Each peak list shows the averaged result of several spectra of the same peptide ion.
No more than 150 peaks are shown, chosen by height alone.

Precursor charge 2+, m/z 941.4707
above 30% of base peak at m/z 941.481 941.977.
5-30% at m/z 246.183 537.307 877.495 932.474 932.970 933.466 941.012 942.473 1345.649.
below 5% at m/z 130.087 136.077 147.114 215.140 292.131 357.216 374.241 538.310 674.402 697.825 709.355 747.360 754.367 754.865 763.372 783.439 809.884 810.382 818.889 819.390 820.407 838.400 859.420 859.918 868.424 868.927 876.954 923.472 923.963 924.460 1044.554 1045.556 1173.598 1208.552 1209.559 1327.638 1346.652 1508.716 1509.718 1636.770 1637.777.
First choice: EIKFRPGTDEGDYQVK, 0.99
Calculated monoisotopic mass: 1880.9268 Da | Intensity explained: 91% | Bond coverage: 9 of 15 | Protein's organism: Escherichia coli | Order not shown by the fragments: K3-R5, P6-D9, G11-D12
Assignments:
mz,ion
130.087,y1-NH3+
136.077,immonium Y
147.114,y1+
215.140,a2+
246.183,y2+
292.131,int(YQ)
357.216,y3-NH3+
374.241,y3+
537.307,y4+
538.310,y4+ isotope
674.402,b5+
709.355,y6+
747.360,y13-H2O++
809.884,b14-H2O++
810.382,b14-H2O++ isotope
818.889,b14++
819.390,b14++ isotope
820.407,y14++
838.400,y7+
859.420,b15-H2O++
859.918,b15-H2O++ isotope
868.424,b15++
868.927,b15++ isotope
876.954,y15++
932.474,precursor-H2O++
932.970,precursor-H2O++ isotope
933.466,precursor-H2O++ 2nd isotope
941.481,precursor++
941.977,precursor++ isotope
942.473,precursor++ 2nd isotope
1044.554,b9+
1045.556,b9+ isotope
1173.598,b10+
1208.552,y11+
1209.559,y11+ isotope
1327.638,b12-H2O+
1345.649,b12+
1346.652,b12+ isotope
1508.716,b13+
1509.718,b13+ isotope
1636.770,b14+
1637.777,b14+ isotope

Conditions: The sample under study is from Escherichia coli. Fragment ions were generated by HCD.